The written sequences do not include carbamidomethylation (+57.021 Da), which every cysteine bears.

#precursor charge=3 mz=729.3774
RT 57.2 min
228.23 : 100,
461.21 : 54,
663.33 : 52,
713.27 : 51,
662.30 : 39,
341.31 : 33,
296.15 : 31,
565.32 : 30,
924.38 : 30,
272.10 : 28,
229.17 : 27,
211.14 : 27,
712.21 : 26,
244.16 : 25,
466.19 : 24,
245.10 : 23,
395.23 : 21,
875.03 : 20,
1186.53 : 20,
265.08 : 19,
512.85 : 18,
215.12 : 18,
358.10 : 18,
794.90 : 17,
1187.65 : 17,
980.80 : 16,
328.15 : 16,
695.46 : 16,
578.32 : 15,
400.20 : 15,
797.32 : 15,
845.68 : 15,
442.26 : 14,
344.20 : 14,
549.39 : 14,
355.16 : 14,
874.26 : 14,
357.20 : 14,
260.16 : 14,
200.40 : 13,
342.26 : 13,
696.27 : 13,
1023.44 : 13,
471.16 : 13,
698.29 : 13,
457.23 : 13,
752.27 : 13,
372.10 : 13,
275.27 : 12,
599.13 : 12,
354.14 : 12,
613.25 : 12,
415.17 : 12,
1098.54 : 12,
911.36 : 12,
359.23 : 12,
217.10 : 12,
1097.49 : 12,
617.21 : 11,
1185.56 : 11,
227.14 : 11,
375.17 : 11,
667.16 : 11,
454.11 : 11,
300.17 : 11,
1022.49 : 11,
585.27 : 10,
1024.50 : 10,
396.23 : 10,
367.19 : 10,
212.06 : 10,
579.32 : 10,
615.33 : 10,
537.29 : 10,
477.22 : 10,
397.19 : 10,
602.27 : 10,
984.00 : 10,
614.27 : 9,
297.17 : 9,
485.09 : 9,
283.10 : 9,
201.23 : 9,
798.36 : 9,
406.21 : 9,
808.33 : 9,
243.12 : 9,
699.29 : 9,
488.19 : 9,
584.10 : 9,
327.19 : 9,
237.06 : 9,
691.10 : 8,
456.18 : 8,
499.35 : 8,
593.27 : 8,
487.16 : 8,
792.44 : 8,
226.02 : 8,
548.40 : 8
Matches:
1) LNLVDELGFYDDTITAMKK, confident
Molecular formula: C98H156N22O32S | Calculated mass: 2185.0977 Da | Intensity explained: 17% | Bond coverage: 11 of 18 | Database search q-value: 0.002 | Organism: Bacillus subtilis | Order not fixed by the main ion series: L1-N2, D5-L7, G8-F9, T13-I14
Explained peaks: 228.23 -> b_2+ | 275.27 -> y_2+ | 341.31 -> b_3+ | 406.21 -> y_3+ | 477.22 -> y_4+ | 578.32 -> y_5+ | 593.27 -> y_10++ | 695.46 -> y_12++ | 792.44 -> y_7+ | 797.32 -> b_7+ | 798.36 -> b_7+ 13C | 874.26 -> y_15++ | 1022.49 -> y_9+ | 1185.56 -> y_10+

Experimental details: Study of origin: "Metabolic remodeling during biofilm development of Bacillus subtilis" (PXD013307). Species sampled: Bacillus subtilis subsp. subtilis NCIB 3610 = ATCC 6051 = DSM 10. Recorded for this sample: strain: NCIB 3610; material: pellicle biofilm cells; time: 28 h. Proteins were proteolysed with trypsin. Note that fragmentation was by HCD. Expect fragment mass errors of up to 0.5 m/z.